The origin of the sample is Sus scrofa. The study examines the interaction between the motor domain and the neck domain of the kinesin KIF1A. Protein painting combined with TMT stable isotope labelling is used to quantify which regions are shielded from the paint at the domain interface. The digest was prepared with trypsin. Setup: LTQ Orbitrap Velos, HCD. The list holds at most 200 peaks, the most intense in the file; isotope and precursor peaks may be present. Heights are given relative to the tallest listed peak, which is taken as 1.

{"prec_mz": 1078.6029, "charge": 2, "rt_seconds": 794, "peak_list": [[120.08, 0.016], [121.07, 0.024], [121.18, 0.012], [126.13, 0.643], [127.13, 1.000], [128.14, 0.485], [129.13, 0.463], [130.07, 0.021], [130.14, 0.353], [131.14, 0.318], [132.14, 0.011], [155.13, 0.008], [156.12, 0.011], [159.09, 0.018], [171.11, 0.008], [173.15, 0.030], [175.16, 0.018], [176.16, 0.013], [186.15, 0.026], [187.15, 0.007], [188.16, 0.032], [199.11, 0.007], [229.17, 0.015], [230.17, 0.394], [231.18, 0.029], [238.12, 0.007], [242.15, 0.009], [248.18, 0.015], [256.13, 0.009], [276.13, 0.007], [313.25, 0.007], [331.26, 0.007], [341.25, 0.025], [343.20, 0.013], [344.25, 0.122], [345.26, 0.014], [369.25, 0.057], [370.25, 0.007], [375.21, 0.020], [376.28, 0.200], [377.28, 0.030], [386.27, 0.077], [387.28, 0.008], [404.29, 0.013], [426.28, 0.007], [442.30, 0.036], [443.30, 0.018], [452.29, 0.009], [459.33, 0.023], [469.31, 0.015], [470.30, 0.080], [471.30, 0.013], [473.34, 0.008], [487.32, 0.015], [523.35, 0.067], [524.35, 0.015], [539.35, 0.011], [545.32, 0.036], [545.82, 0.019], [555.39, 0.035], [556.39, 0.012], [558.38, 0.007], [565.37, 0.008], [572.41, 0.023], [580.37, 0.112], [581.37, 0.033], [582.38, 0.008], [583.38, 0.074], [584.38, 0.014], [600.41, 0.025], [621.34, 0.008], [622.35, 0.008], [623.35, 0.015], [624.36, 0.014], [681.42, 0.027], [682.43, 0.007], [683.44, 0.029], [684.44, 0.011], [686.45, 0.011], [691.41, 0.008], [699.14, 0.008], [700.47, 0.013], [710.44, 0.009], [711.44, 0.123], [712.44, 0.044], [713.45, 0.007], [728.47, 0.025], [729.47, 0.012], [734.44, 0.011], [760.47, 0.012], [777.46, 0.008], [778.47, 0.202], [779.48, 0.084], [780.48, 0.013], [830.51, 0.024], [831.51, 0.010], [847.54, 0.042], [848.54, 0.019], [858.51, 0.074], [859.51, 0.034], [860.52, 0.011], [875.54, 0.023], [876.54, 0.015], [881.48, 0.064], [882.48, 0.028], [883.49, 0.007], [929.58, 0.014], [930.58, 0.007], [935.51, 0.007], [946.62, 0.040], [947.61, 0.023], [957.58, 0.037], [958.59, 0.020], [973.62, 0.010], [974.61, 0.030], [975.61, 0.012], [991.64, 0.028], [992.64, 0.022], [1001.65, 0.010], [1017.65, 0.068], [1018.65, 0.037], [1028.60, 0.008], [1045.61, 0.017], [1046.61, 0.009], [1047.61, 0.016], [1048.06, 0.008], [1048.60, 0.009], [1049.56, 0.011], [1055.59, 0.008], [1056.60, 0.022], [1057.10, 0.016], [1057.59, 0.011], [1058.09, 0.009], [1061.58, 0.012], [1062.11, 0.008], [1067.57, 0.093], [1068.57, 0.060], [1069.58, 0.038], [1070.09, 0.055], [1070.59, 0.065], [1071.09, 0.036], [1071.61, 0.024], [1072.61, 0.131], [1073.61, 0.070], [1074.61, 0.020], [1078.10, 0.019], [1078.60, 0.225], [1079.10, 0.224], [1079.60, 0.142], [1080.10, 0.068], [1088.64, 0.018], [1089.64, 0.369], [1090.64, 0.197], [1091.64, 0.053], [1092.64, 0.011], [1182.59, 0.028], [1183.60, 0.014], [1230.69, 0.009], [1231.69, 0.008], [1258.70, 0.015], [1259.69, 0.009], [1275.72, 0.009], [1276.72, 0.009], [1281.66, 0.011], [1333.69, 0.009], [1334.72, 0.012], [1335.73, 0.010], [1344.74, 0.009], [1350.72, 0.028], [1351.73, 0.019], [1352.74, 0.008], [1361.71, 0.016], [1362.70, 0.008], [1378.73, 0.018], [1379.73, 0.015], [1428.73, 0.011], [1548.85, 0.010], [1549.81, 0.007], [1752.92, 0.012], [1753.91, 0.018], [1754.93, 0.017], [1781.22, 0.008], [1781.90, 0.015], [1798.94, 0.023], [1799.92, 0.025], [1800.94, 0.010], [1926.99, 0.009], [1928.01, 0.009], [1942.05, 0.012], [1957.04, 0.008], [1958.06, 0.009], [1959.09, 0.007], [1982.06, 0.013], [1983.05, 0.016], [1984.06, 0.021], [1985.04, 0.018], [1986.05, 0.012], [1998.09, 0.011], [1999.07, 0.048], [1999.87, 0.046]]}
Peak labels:
| m/z | ion |
|---|---|
| 376.28 | y1 |
| 523.35 | y2 |
| 580.37 | y3 |
| 681.42 | y4 |
| 778.47 | y5 |
| 881.48 | y6 |
| 1067.57 | y7 |
| 1182.59 | y8 |
| 1281.66 | y9 |
| 1428.73 | y10 |
| 386.27 | b1 |
| 487.32 | b2 |
| 600.41 | b3 |
| 728.47 | b4 |
| 875.54 | b5 |
| 974.61 | b6 |
| 1089.64 | b7 |
| 545.32 | b7++ |
| 1275.72 | b8 |
| 1378.73 | b9 |
| 760.47 | y5-H2O |
| 1752.92 | y13-H2O |
| 1753.91 | y13-NH3 |
| 469.31 | b2-H2O |
| 470.30 | b2-NH3 |
| 583.38 | b3-NH3 |
| 711.44 | b4-NH3 |
| 858.51 | b5-NH3 |
| 957.58 | b6-NH3 |
| 1072.61 | b7-NH3 |
| 1258.70 | b8-NH3 |
| 1361.71 | b9-NH3 |
| 459.33 | a2 |
| 572.41 | a3 |
| 700.47 | a4 |
| 847.54 | a5 |
| 946.62 | a6 |
| 1350.72 | a9 |
| 1070.09 | precursor-NH3++ |
| 1078.60 | precursor++ |
| 171.11 | int PT-CO |
| 199.11 | int PT |
| 238.12 | int PTG-H2O |
| 242.15 | int IQ |
| 256.13 | int PTG |
| 276.13 | int QF |
| 343.20 | int TIQ |
| 375.21 | int QFV |
| 120.08 | imm(F) |
| 159.09 | imm(W) |
| 230.17 | cleaved tag |
| 126.13 | tag reporter |
| 127.13 | tag reporter |
| 128.14 | tag reporter |
| 129.13 | tag reporter |
| 130.14 | tag reporter |
| 131.14 | tag reporter |
| 132.14 | tag reporter iso1 |
| 231.18 | cleaved tag iso1 |
| 377.28 | y1 iso1 |
| 387.28 | b1 iso1 |
| 471.30 | b2-NH3 iso1 |
| 524.35 | y2 iso1 |
| 545.82 | b7++ iso1 |
| 581.37 | y3 iso1 |
| 582.38 | y3 iso2 |
| 584.38 | b3-NH3 iso1 |
| 682.43 | y4 iso1 |
| 712.44 | b4-NH3 iso1 |
| 713.45 | b4-NH3 iso2 |
| 729.47 | b4 iso1 |
| 779.48 | y5 iso1 |
| 780.48 | y5 iso2 |
| 848.54 | a5 iso1 |
| 859.51 | b5-NH3 iso1 |
| 860.52 | b5-NH3 iso2 |
| 876.54 | b5 iso1 |
| 882.48 | y6 iso1 |
| 883.49 | y6 iso2 |
| 947.61 | a6 iso1 |
| 958.59 | b6-NH3 iso1 |
| 975.61 | b6 iso1 |
| 1068.57 | y7 iso1 |
| 1070.59 | precursor-NH3++ iso1 |
| 1071.09 | precursor-NH3++ iso2 |
| 1073.61 | b7-NH3 iso1 |
| 1074.61 | b7-NH3 iso2 |
| 1079.10 | precursor++ iso1 |
| 1079.60 | precursor++ iso2 |
| 1080.10 | precursor++ iso3 |
| 1090.64 | b7 iso1 |
| 1091.64 | b7 iso2 |
| 1092.64 | b7 iso3 |
| 1183.60 | y8 iso1 |
| 1276.72 | b8 iso1 |
| 1351.73 | a9 iso1 |
| 1352.74 | a9 iso2 |
| 1379.73 | b9 iso1 |
| 1754.93 | y13-NH3 iso1 |
What it could be:
1) [TMT6plex]-RTIQFVDWCPTGFK[TMT6plex] (0.99)
Bond coverage: 13 of 13